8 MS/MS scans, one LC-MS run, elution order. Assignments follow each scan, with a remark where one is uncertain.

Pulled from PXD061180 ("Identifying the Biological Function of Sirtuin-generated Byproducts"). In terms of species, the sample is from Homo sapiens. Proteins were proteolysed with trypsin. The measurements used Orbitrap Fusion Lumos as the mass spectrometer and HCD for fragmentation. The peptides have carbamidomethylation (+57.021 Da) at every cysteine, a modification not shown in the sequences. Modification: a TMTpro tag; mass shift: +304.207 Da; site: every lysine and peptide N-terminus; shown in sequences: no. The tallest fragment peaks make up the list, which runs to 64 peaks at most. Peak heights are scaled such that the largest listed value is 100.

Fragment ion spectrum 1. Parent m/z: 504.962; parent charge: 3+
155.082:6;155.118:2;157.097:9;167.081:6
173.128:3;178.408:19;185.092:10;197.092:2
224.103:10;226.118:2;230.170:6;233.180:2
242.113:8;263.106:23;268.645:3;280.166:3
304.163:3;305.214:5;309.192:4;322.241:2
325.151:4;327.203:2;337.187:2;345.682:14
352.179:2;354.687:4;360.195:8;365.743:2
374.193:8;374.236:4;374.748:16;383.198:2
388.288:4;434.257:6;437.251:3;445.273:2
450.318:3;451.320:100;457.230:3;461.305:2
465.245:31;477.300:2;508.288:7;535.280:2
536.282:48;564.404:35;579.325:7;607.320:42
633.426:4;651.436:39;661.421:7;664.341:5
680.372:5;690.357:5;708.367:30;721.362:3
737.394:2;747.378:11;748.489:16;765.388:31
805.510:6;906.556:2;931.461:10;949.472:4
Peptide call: CAATGPSIK (high)
Bonds covered: 8 of 8
Neutral mass: 1511.864 Da
Assigned peaks: 451.320 y(1) | 564.404 y(2) | 651.436 y(3) | 748.489 y(4) | 374.748 y(4)++ | 805.510 y(5) | 906.556 y(6) | 465.245 b(1) | 536.282 b(2) | 607.320 b(3) | 708.367 b(4) | 765.388 b(5) | 949.472 b(7) | 633.426 y(3)-H2O | 365.743 y(4)-H2O++ | 445.273 y(6)-NH3++ | 690.357 b(4)-H2O | 747.378 b(5)-H2O | 931.461 b(7)-H2O | 437.251 a(1) | 508.288 a(2) | 579.325 a(3) | 680.372 a(4) | 737.394 a(5) | 155.082 int GP | 157.097 int PS-CO | 167.081 int PS-H2O | 185.092 int PS | 224.103 int GPS-H2O | 242.113 int GPS | 305.214 tag ion

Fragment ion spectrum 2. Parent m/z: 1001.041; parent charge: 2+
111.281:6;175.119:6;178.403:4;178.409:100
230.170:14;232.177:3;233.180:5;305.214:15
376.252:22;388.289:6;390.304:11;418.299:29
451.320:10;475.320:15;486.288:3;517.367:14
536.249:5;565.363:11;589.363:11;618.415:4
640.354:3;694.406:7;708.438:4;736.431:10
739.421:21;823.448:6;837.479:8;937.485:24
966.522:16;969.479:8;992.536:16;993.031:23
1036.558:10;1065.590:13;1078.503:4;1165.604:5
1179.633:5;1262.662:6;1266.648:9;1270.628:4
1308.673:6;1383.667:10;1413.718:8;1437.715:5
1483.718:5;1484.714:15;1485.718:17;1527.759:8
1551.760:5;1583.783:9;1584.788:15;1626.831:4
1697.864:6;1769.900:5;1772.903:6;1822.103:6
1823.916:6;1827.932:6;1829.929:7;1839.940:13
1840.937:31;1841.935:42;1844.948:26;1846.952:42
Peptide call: LVTGGGEEVDVHSLGAR picked at isotope +1 (fairly high)
Bonds covered: 6 of 16
Neutral mass: 2000.067 Da (M+1 peak)
Assigned peaks: 175.119 y(1) | 640.354 y(6) | 739.421 y(7) | 1483.718 y(15) | 418.299 b(1) | 517.367 b(2) | 618.415 b(3) | 390.304 a(1) | 305.214 tag ion | 1484.714 y(15) M+1 | 1485.718 y(15) M+2

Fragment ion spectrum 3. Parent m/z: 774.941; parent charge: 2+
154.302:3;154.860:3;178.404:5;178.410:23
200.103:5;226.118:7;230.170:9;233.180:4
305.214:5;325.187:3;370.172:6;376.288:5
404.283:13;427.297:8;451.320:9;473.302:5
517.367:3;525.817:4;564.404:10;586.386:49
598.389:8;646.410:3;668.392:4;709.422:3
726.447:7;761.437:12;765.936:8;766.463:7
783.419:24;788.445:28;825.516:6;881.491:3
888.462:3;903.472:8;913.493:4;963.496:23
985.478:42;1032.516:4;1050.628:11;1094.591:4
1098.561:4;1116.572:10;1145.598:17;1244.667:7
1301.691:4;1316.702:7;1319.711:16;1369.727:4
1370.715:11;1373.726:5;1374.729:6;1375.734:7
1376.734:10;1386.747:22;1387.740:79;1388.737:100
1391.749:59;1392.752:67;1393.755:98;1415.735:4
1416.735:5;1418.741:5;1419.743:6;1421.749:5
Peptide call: VLEDSDLK + a sodium ion in place of a proton (+21.982 Da) (site open) (fairly high)
Neutral mass: 1547.867 Da
Assigned peaks: 451.320 y(1) | 564.404 y(2) | 788.445 y(4) | 903.472 y(5) | 1032.516 y(6) | 1145.598 y(7) | 404.283 b(1) | 517.367 b(2) | 646.410 b(3) | 761.437 b(4) | 985.478 b(6) | 1098.561 b(7) | 376.288 a(1) | 765.936 precursor-H2O++ | 305.214 tag ion

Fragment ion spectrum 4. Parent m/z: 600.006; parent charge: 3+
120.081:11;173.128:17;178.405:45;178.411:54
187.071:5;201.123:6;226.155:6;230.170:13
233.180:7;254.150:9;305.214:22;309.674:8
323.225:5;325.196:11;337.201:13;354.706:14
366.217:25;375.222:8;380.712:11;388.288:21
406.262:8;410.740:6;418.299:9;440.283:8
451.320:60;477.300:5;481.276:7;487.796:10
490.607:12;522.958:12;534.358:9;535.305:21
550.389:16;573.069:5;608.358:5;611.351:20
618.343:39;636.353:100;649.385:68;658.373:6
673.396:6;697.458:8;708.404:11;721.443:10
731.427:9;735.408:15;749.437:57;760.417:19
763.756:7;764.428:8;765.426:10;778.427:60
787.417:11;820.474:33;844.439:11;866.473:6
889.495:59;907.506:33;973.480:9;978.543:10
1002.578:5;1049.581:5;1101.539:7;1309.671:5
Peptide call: TETLASLEDT(-h2o)K (medium) / TETLASLED(-h2o)TK (very low)
The doubt is over which residue is modified.
Neutral mass: 1796.996 Da
Assigned peaks under the best match: 451.320 y(1) | 534.358 y(2) | 649.385 y(3) | 325.196 y(3)++ | 778.427 y(4) | 978.543 y(6) | 1049.581 y(7) | 406.262 b(1) | 535.305 b(2) | 636.353 b(3) | 749.437 b(4) | 820.474 b(5) | 907.506 b(6) | 760.417 y(4)-H2O | 380.712 y(4)-H2O++ | 618.343 b(3)-H2O | 731.427 b(4)-H2O | 889.495 b(6)-H2O | 1002.578 b(7)-H2O | 608.358 a(3) | 721.443 a(4) | 173.128 int SL-CO | 201.123 int SL | 305.214 tag ion

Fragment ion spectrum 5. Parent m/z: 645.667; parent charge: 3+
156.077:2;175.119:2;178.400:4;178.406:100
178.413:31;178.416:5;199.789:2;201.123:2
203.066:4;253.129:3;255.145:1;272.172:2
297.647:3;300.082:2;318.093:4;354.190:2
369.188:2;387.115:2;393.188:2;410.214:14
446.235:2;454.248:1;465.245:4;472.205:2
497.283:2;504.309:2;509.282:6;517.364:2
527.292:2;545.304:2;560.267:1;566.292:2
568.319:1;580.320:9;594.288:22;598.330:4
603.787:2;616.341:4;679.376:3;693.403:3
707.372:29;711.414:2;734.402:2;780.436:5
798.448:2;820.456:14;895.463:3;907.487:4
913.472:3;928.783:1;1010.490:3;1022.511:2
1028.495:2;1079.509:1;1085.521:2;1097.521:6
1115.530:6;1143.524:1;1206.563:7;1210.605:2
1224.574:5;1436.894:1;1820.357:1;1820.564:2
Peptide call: CELLSDDSLAVS(-h2o)SPR (very low) / CELLSDDSLAVSS(-h2o)PR (very low) / CELLSDDS(-h2o)LAVSSPR (very low) / CELLSDD(-h2o)SLAVSSPR (very low)
The doubt is over which residue is modified.
Neutral mass: 1933.979 Da
Assigned peaks under the best match: 175.119 y(1) | 272.172 y(2) | 527.292 y(5) | 598.330 y(6) | 711.414 y(7) | 798.448 y(8) | 913.472 y(9) | 1028.495 y(10) | 1115.530 y(11) | 465.245 b(1) | 594.288 b(2) | 707.372 b(3) | 820.456 b(4) | 907.487 b(5) | 1022.511 b(6) | 1224.574 b(8) | 255.145 y(2)-NH3 | 410.214 y(4)-H2O | 509.282 y(5)-H2O | 580.320 y(6)-H2O | 693.403 y(7)-H2O | 780.436 y(8)-H2O | 895.463 y(9)-H2O | 1010.490 y(10)-H2O | 1097.521 y(11)-H2O | 1210.605 y(12)-H2O | 1206.563 b(8)-H2O | 566.292 a(2) | 679.376 a(3) | 201.123 int LS | 203.066 int SD | 300.082 int SDD-H2O | 318.093 int SDD

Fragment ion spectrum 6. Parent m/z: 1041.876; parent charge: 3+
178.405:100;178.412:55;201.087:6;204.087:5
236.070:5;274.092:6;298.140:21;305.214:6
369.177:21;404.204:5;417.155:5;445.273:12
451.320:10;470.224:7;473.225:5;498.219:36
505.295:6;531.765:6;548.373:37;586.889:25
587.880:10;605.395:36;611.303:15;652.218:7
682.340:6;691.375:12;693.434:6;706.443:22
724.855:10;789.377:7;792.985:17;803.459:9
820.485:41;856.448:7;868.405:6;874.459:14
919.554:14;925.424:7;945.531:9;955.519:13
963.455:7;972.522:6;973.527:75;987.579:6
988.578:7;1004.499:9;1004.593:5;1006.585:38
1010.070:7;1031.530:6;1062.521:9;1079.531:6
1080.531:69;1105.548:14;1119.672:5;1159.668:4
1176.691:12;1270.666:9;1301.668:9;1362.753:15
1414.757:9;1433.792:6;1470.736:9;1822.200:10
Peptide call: CAP(ox)ASSSVPAEAELAGEGISVNTGPK (very low)
Neutral mass: 3122.606 Da
Assigned peaks: 451.320 y(1) | 548.373 y(2) | 605.395 y(3) | 706.443 y(4) | 820.485 y(5) | 919.554 y(6) | 1006.585 y(7) | 1119.672 y(8) | 1176.691 y(9) | 1362.753 y(11) | 1433.792 y(12) | 1080.531 b(8) | 803.459 y(5)-NH3 | 988.578 y(7)-H2O | 1159.668 y(9)-NH3 | 963.455 b(7)-H2O | 1062.521 b(8)-H2O | 298.140 int PAE | 369.177 int PAEA | 498.219 int PAEAE | 611.303 int PAEAEL | 305.214 tag ion

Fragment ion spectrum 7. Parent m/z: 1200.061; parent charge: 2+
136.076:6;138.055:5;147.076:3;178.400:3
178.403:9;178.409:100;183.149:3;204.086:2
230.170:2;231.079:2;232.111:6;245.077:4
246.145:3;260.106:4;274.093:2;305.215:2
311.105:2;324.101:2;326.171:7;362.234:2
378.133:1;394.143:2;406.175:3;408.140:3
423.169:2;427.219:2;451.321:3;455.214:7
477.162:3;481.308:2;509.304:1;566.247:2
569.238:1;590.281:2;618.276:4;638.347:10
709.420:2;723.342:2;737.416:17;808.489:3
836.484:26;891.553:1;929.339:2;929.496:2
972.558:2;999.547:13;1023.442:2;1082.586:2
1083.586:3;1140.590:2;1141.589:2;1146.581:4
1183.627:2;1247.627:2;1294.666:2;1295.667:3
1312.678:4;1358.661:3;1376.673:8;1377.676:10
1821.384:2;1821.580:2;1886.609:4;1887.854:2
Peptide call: GFEVVYM(ox)TEPIDEYCVQ (high)
Bonds covered: 13 of 16
Neutral mass: 2398.107 Da
Assigned peaks: 147.076 y(1) | 246.145 y(2) | 406.175 y(3) | 569.238 y(4) | 1023.442 y(8) | 362.234 b(1) | 509.304 b(2) | 638.347 b(3) | 737.416 b(4) | 836.484 b(5) | 999.547 b(6) | 1146.581 b(7) | 1247.627 b(8) | 1376.673 b(9) | 1082.586 b(7)-CH4SO | 1183.627 b(8)-CH4SO | 1312.678 b(9)-CH4SO | 1358.661 b(9)-H2O | 481.308 a(2) | 709.420 a(4) | 808.489 a(5) | 326.171 int PID | 378.133 int M(ox)TE | 408.140 int DEY | 423.169 int YCV | 455.214 int EPID | 618.276 int PIDEY | 136.076 imm(Y) | 305.215 tag ion | 1083.586 b(7)-CH4SO M+1 | 1377.676 b(9) M+1

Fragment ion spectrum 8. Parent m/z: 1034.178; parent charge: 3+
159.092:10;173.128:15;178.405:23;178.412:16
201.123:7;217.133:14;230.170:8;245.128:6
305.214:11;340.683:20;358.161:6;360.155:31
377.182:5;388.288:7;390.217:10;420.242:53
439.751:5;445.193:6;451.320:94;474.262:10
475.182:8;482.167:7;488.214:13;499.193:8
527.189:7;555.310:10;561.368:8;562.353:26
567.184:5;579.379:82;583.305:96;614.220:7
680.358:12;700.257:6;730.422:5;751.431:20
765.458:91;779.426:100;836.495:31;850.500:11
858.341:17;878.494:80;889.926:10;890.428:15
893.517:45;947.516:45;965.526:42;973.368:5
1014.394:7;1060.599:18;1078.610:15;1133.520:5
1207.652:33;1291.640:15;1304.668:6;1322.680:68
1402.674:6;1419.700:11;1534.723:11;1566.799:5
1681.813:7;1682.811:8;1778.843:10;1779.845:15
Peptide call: DYPVVSIEDPFDQD(-h2o)DWGAWQK (low) / DYPVVSIEDPFDQDD(-h2o)WGAWQK (low)
The doubt is over which residue is modified.
Neutral mass: 3099.512 Da
Assigned peaks under the best match: 451.320 y(1) | 579.379 y(2) | 765.458 y(3) | 836.495 y(4) | 893.517 y(5) | 1291.640 y(8) | 1419.700 y(9) | 1534.723 y(10) | 1778.843 y(12) | 889.926 y(12)++ | 420.242 b(1) | 583.305 b(2) | 680.358 b(3) | 779.426 b(4) | 878.494 b(5) | 965.526 b(6) | 1078.610 b(7) | 1207.652 b(8) | 1322.680 b(9) | 1566.799 b(11) | 561.368 y(2)-H2O | 562.353 y(2)-NH3 | 1402.674 y(9)-NH3 | 947.516 b(6)-H2O | 1060.599 b(7)-H2O | 1304.668 b(9)-H2O | 555.310 a(2) | 751.431 a(4) | 850.500 a(5) | 173.128 int SI-CO | 201.123 int SI | 217.133 int PF-CO | 245.128 int PF | 358.161 int IED | 360.155 int DPF | 445.193 int SIED | 475.182 int DPFD | 488.214 int PFDQ | 527.189 int QD(-h2o)DW | 700.257 int PFDQD(-h2o)D | 159.092 imm(W) | 305.214 tag ion | 890.428 y(12)++ M+1 | 1779.845 y(12) M+1